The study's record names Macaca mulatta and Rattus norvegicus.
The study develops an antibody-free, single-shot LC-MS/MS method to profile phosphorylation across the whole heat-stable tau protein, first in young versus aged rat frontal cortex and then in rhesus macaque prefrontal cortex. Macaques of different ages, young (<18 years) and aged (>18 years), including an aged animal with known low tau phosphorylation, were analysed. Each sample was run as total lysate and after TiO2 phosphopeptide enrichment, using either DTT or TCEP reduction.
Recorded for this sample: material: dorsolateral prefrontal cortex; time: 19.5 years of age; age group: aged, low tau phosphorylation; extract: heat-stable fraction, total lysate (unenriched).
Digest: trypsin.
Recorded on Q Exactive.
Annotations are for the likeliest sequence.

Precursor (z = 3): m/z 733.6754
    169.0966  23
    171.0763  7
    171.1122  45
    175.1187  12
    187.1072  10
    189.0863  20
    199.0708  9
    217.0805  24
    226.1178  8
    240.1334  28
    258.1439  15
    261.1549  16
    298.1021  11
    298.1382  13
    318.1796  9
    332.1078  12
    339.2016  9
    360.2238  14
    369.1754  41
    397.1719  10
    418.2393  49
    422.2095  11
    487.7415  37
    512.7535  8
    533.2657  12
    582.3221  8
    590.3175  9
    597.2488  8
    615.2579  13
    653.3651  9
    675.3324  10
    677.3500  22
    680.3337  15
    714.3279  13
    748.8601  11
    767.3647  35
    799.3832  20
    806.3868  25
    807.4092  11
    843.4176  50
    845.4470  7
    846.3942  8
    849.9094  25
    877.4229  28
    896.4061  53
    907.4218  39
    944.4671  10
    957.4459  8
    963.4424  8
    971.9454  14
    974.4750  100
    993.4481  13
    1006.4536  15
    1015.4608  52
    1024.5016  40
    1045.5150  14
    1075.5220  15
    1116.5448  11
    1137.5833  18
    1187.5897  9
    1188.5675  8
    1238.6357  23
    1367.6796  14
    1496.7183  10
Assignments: b2 at 171.1122, y2 at 261.1549, PAE internal at 298.1382, b3 at 318.1796, y3 at 360.2238, y9²⁺ at 487.7415, y5 at 590.3175, PAESTE internal at 615.2579, y6 at 677.3500, y7 at 806.3868, b9-H2O at 846.3942, y8 at 877.4229, y9-NH3 at 957.4459, y9 at 974.4750, b10 at 993.4481, y10 at 1075.5220
Ranked matches:
- GLFSSDSGIEMTPAESTEVNK [firm]
Mods: none
Chemical formula: C92H147N23O37S
Mass error: -0.2 ppm
Intensity explained: 30%
Probable second peptide in the scan: GLSEDTTEETLKESFDGSVR (3+, m/z 734.01): y1 at 175.1187, b3 at 258.1439, y4 at 418.2393, y5 at 533.2657, y6 at 680.3337, y7 at 767.3647, y8 at 896.4061, y9 at 1024.5016, y10 at 1137.5833, y11 at 1238.6357, y12 at 1367.6796, y13 at 1496.7183